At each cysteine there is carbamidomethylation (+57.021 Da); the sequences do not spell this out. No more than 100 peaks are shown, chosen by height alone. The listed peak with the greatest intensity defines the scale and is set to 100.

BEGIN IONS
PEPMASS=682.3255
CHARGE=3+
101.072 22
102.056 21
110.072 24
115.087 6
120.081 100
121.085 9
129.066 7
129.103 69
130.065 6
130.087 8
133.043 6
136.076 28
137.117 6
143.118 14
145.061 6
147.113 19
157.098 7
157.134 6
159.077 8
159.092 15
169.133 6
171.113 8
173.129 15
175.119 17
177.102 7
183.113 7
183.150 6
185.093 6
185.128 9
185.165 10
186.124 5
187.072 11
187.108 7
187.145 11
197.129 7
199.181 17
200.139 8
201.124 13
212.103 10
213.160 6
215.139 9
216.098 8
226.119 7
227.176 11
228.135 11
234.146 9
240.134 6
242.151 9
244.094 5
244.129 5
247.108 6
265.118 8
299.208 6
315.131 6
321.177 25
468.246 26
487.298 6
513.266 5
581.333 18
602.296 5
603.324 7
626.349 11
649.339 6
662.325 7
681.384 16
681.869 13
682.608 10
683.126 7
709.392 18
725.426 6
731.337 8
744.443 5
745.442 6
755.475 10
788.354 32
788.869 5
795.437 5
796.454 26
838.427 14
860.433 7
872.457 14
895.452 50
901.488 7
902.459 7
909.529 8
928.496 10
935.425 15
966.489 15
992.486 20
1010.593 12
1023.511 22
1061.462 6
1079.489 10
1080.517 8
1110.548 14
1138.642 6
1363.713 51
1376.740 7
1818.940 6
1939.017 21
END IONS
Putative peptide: KDPNFEGFSGAGEQLFSSK (99%)
Formula: C91H133N23O31 | Calculated mass: 2043.9538 Da | Intensity explained: 43% | Bond coverage: 15 of 18 | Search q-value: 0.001 | Protein: E3 SUMO-protein ligase RanBP2 (LOC776067, A0A8V0YKW9) | Precursor neutral mass: 2043.955 Da | Residues whose order the peaks leave open: K1-D2, P3-F5
Peak labels: immonium Q (101.07), immonium E (102.06), immonium F (120.08), immonium F 13C (121.09), y1-18 (129.10), y1-17 (130.09), y1 (147.11), SGA internal (216.10), b2-18 (226.12), y2 (234.15), b2 (244.13), GEQ internal (315.13), y3 (321.18), y4 (468.25), y5 (581.33), b5 (602.30), y6 (709.39), b6 (731.34), b7 (788.35), y7 (838.43), y8 (895.45), b8 (935.43), y9 (966.49), y10 (1023.51), b10-18 (1061.46), b10 (1079.49), y11 (1110.55)

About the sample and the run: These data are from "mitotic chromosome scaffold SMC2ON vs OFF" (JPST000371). The sample comes from Gallus gallus. Sample conditions: material: mitotic chromosome scaffold; silac mix: SMC2 on versus SMC2 off. The digest was prepared with trypsin. Run on LTQ Orbitrap Velos.